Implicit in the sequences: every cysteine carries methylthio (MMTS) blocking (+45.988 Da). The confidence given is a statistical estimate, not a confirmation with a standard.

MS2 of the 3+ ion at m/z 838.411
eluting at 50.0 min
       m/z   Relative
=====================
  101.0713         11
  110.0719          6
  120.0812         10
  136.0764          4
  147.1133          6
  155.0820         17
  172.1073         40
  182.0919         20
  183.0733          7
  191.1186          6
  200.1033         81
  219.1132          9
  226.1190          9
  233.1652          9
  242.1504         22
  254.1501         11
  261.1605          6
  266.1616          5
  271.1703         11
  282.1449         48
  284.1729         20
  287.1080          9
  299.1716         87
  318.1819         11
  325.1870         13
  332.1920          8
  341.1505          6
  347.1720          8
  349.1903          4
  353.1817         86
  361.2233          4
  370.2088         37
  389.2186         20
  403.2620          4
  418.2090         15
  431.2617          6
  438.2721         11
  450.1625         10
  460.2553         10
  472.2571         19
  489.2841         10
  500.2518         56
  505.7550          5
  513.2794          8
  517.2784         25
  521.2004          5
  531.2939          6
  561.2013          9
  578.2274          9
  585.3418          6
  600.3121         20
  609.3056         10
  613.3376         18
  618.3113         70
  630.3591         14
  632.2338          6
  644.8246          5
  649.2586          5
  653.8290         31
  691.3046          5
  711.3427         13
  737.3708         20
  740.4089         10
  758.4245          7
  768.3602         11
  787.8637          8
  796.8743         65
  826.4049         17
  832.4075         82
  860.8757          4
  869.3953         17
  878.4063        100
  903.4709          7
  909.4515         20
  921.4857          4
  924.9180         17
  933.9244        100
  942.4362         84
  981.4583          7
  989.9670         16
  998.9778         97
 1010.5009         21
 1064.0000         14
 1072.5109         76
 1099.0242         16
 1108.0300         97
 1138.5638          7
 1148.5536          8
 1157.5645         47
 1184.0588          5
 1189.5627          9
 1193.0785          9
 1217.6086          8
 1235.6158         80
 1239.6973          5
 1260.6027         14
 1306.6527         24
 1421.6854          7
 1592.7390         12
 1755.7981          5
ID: QAVAFIQYGNDAPQTATHSTQHK, probability 0.99
Modifications: none; Explained intensity: 88%; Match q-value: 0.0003; Precursor neutral mass: 2512.211 Da; Order not fixed by the main ion series: A16-T17, T20-Q21
Identified fragments: 101.0713 a1+, 110.0719 immonium H, 120.0812 immonium F, 136.0764 immonium Y, 147.1133 y1+, 172.1073 a2+, 182.0919 b2-H2O+, 191.1186 internal AF-CO, 200.1033 b2+, 219.1132 internal AF, 226.1190 internal PQ, 233.1652 internal FI-CO, 242.1504 internal IQ, 261.1605 internal FI, 266.1616 y2-H2O+, 282.1449 b3-NH3+, 284.1729 y2+, 299.1716 b3+, 318.1819 internal VAF, 353.1817 b4-NH3+, 370.2088 b4+, 389.2186 internal FIQ, 450.1625 internal YGND, 460.2553 internal AFIQ, 489.2841 a5+, 500.2518 b5-NH3+, 505.7550 y9++, 513.2794 y4+, 517.2784 b5+, 600.3121 y5+, 609.3056 y11-H2O++, 613.3376 b6-NH3+, 618.3113 y11++, 630.3591 b6+, 644.8246 y12-H2O++, 653.8290 y12++, 711.3427 y13++, 737.3708 y6+, 740.4089 b7-H2O+, 758.4245 b7+, 768.3602 y14++, 787.8637 y15-H2O++, 796.8743 y15++, 832.4075 precursor-H2O+++, 869.3953 y16-H2O++, 878.4063 y16++, 903.4709 b8-H2O+, 909.4515 y8+, 921.4857 b8+, 933.9244 y17-NH3++, 942.4362 y17++, 989.9670 y18-H2O++, 998.9778 y18++, 1010.5009 y9+, 1064.0000 y19-NH3++, 1072.5109 y19++, 1099.0242 y20-H2O++, 1108.0300 y20++, 1138.5638 y10+, 1148.5536 y21-H2O++, 1157.5645 y21++, 1184.0588 b22++, 1189.5627 b11-H2O+, 1193.0785 y22++, 1217.6086 y11-H2O+, 1235.6158 y11+, 1260.6027 b12-H2O+, 1306.6527 y12+, 1421.6854 y13+, 1592.7390 y15+, 1755.7981 y16+

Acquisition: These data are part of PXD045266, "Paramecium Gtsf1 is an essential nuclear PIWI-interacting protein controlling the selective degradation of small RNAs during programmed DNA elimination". The sample was sourced from Paramecium triaurelia. The study asks how germline-specific scnRNAs are selected during programmed DNA elimination in Paramecium and identifies Gtsf1 as a Ptiwi09 partner. For the proteomics, 3xFLAG-Ptiwi09-expressing cells and non-transformed control cells near the onset of autogamy were used for anti-FLAG immunoprecipitation. Co-purified proteins were compared by label-free MS: four Ptiwi09 IP replicates against two control IP replicates. Experimental condition: strain: 51; material: whole cells; time: about 1.5 h before onset of autogamy; extract: anti-FLAG immunoprecipitation. Proteolysis was carried out with trypsin. Acquisition was done on LTQ Orbitrap Elite.